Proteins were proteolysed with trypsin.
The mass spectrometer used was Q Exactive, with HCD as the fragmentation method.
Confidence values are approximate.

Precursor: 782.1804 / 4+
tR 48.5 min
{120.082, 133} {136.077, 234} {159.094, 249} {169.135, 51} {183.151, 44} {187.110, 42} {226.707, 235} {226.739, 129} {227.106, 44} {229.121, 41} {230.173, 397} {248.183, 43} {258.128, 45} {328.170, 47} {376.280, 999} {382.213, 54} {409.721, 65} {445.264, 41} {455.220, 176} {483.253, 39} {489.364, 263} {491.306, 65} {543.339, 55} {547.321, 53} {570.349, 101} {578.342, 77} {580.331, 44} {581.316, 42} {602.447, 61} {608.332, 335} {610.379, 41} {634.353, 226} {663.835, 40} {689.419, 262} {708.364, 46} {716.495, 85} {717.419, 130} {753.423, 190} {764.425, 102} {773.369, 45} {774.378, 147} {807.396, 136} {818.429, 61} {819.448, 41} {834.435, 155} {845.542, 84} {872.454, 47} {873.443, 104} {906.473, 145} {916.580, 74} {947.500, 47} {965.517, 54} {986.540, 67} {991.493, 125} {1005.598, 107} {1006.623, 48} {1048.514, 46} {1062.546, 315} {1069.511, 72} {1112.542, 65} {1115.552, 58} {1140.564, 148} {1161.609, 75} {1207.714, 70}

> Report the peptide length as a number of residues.
It has 24 residues.

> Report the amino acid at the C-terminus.
Lysine (K)

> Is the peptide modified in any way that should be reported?
Affirmative: a TMT 6/10/11-plex tag on the N-terminus and a TMT 6/10/11-plex tag on K24.

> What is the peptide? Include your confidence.
(tmt)-NTYPELDVVGGNVVTMYQAENLIK(tmt)
How sure: very strong, 99%

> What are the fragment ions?
y1 at 376.280, whole tag at 230.173, b3 at 608.332, b7 at 1062.546, y2 at 489.364, immonium Y at 136.077, int PELD at 455.220, b5 at 834.435, y4 at 716.495, y5 at 845.542, b8 at 1161.609, y6 at 916.580, y8 at 1207.714, y3 at 602.447, int VGGN at 328.170, b6 at 947.500, a3 at 580.331, b2 at 445.264

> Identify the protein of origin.
Inosine-5'-monophosphate dehydrogenase 2 (At1g16350, Q9SA34), residues 282 to 305; number of other genes with the same peptide: 1.

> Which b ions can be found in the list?
b2, b3, b5, b6, b7 and b8.

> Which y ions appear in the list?
y1, y2, y3, y4, y5, y6 and y8.

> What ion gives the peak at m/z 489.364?
The m/z 489.364 peak is y2, meaning the last 2 residues (IK), charge 1+.